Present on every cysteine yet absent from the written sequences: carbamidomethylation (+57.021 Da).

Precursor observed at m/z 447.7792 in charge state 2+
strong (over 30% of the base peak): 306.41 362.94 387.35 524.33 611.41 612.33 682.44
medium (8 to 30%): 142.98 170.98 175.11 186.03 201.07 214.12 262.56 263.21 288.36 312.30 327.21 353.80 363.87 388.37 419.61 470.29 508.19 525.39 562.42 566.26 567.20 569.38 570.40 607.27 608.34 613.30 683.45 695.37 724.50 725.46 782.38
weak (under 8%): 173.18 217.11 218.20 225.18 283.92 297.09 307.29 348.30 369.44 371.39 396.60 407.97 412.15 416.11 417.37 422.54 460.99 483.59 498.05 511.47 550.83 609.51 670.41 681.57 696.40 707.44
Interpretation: GLISHVIR
Certainty: near certain
Also possible: -
Elemental formula: C40H71N13O10; Mass error: -0.9 ppm; Bond coverage: 6 of 7; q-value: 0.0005; Order taken from the database: G1-L2
Peaks accounted for:
| m/z | ion |
|---|---|
| 175.11 | y1 |
| 288.36 | y2 |
| 306.41 | y5++ |
| 362.94 | y6++ |
| 371.39 | b4 |
| 387.35 | y3 |
| 388.37 | y3 iso1 |
| 508.19 | b5 |
| 524.33 | y4 |
| 525.39 | y4 iso1 |
| 607.27 | b6 |
| 611.41 | y5 |
| 612.33 | y5 iso1 |
| 707.44 | y6-NH3 |
| 724.50 | y6 |
| 725.46 | y6 iso1 |

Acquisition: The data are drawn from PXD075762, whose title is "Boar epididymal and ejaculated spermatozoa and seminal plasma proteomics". Derived from Sus scrofa domesticus. Recorded for this sample: strain: Pietrain; material: ejaculated spermatozoa; health: mature fertile; fraction: gel band 3; extract: SDS extraction, SDS-PAGE in-gel tryptic digest. The proteins were cleaved with trypsin. These are CID spectra acquired on LTQ Orbitrap Velos. Fragments were measured at unit resolution, so match them within 0.5 m/z.